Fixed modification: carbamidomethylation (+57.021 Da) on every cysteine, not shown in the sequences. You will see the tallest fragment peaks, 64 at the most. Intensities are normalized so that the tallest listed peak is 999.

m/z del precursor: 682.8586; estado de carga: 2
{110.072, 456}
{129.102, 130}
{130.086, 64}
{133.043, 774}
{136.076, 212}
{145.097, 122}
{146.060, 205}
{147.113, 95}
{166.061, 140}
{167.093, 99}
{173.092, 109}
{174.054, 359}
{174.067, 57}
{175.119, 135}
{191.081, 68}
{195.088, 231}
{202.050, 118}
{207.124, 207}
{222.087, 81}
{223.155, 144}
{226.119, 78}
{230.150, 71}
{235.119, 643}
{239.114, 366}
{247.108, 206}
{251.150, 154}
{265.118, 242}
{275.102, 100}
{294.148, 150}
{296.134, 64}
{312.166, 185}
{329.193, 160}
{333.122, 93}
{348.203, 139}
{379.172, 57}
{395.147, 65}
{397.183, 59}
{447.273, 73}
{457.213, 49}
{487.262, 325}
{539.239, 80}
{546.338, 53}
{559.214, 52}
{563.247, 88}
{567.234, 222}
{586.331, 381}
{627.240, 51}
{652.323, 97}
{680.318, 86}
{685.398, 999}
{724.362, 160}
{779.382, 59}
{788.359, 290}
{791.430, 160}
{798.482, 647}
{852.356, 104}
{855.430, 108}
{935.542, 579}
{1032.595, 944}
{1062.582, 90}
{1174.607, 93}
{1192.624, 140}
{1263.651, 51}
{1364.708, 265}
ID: TACPHIVVGTPGR
Estimated confidence: very strong, 99%
Alternatives: none in contention
PTMs: only the fixed ones
Formula: C58H97N19O17S
Monoisotopic mass: 1363.7031 Da
Error: -0.3 ppm
Matched intensity: 66%
Backbone bonds with an ion: 10 of 12
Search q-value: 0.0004
From protein: RNA helicase (LOC118274820, A0A2H1VKS8)
Order not shown by the fragments: G9-T10, P11-G12
What each peak is: 175.119: y1, 329.193: y3, 487.262: y5, 586.331: y6, 685.398: y7, 798.482: y8, 935.542: y9, 1032.595: y10, 1192.624: y11, 1263.651: y12, 173.092: b2, 333.122: b3, 567.234: b5, 680.318: b6, 779.382: b7, 312.166: y3-17, 1174.607: y11-18, 145.097: a2, 539.239: a5, 652.323: a6, 1364.708: prec, 207.124: int. PH-28, 223.155: int. HI-28, 235.119: int. PH, 251.150: int. HI, 348.203: int. PHI, 395.147: int. CPH, 447.273: int. PHIV, 546.338: int. PHIVV, 110.072: imm H, 133.043: imm C(cam)

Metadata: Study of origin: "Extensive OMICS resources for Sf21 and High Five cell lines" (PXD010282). The study covers Spodoptera frugiperda and Trichoplusia ni. Conditions of this sample: strain: Sf21; material: cells; extract: tryptic peptides, high pH reversed-phase prefractionated; method: MaxQuant Andromeda peak list, HCD FTMS. Proteins were digested with trypsin. Peaks come from MaxQuant's processed lists, in which most multiply charged fragments are given as 1+.